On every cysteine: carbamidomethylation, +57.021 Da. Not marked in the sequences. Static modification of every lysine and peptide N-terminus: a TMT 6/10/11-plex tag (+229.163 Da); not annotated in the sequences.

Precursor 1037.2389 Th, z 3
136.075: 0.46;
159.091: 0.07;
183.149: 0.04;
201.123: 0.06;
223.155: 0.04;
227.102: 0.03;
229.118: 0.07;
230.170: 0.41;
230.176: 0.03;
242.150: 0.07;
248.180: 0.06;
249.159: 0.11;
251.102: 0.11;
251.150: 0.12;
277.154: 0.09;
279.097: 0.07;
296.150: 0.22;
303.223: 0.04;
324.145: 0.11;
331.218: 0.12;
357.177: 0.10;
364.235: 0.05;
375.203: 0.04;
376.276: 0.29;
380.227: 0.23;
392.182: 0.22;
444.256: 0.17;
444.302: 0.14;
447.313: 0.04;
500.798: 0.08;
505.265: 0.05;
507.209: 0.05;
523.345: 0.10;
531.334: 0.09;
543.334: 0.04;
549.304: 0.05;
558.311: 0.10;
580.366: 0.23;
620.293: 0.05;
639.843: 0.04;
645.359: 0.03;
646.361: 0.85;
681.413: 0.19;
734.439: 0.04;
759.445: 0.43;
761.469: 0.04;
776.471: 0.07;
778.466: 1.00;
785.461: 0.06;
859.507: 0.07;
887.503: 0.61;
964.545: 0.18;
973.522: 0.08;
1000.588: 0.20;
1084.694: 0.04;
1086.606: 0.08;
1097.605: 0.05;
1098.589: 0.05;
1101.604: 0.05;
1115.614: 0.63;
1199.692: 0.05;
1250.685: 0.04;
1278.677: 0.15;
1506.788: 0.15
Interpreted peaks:
ion	m/z
y1	376.276
y2	523.345
y3	580.366
y4	681.413
y5	778.466
y6	964.545
y7	1101.604
b1	331.218
b2	444.302
b3	531.334
b4	646.361
b5	759.445
b6	887.503
b7	1000.588
b8	1115.614
b9	1278.677
b11	1506.788
b8-18	1097.605
b8-17	1098.589
a1	303.223
a6	859.507
a9	1250.685
LS internal	201.123
IH-28 internal	223.155
DL internal	229.118
LQ internal	242.150
YL-28 internal	249.159
DY-28 internal	251.102
IH internal	251.150
YL internal	277.154
DY internal	279.097
HW-28 internal	296.150
HW internal	324.145
DLQ internal	357.177
LIH internal	364.235
LDY internal	392.182
LDYL internal	505.265
DYLD internal	507.209
Imm-Y	136.075
Imm-W	159.091
tag ion	230.170
Best candidate: TLSDLQLDYLDLYLIHWPTGFK - 99%
Formula: C143[13C]8H227N29[15N]2O39
Precursor mass error: +0.2 ppm
Matched intensity: 84%
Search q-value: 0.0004
Precursor neutral mass: 3108.695 Da
Residues the ladder does not order: L10-D11, L12-I15

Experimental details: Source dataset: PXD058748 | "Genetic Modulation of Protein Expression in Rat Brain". Sample source (organism): Rattus norvegicus. Experimental condition: material: whole brain. Proteolytic enzyme: trypsin. MS2 spectra: HCD, acquired on Orbitrap Fusion.